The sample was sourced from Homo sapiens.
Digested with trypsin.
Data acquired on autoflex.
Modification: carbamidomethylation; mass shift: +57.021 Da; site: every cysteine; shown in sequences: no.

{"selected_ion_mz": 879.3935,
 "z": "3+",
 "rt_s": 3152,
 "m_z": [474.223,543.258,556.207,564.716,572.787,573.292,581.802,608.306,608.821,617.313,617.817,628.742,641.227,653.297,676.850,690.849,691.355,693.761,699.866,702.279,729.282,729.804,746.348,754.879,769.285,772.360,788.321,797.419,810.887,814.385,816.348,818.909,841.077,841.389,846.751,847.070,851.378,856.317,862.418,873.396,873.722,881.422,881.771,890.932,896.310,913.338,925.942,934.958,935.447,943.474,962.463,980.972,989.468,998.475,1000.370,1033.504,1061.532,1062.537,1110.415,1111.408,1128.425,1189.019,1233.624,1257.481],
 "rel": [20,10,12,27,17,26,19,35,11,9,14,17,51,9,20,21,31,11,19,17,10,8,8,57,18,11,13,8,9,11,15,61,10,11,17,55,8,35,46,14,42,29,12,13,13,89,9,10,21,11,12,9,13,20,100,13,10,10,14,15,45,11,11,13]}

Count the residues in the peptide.
Residues: 24.

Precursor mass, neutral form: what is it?
Mass (neutral) 2635.159 Da, computed as (m/z − 1.00728) × 3.

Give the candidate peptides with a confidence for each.
1. SPLMHPDALVTAFQQSGSQS[+79.9663]PDSR	firm, 98%

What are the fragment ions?
474.223 is y(4), 641.227 is y(5), 769.285 is y(6), 856.317 is y(7), 913.338 is y(8), 1000.370 is y(9), 1128.425 is y(10), 564.716 is y(10)(2+), 628.742 is y(11)(2+), 702.279 is y(12)(2+), 788.321 is y(14)(2+), 962.463 is b(9), 1061.532 is b(10), 581.802 is b(11)(2+), 1233.624 is b(12), 617.313 is b(12)(2+), 690.849 is b(13)(2+), 754.879 is b(14)(2+), 818.909 is b(15)(2+), 862.418 is b(16)(2+), 890.932 is b(17)(2+), 998.475 is b(19)(2+), 543.258 is y(5)-98, 896.310 is y(8)-17, 1110.415 is y(10)-18, 1111.408 is y(10)-17, 556.207 is y(10)-17(2+), 653.297 is y(12)-98(2+), 693.761 is y(12)-17(2+), 729.282 is y(13)-17(2+), 572.787 is b(11)-18(2+), 608.306 is b(12)-18(2+), 925.942 is b(18)-17(2+), 989.468 is b(19)-18(2+), 873.396 is prec-18(3+), 873.722 is prec-17(3+), 691.355 is b(13)(2+) isotope, 1062.537 is b(10) isotope

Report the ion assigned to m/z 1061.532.
The ion b(10) accounts for m/z 1061.532: the first 10 residues (SPLMHPDALV), charge 1+.

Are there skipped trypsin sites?
No site was missed.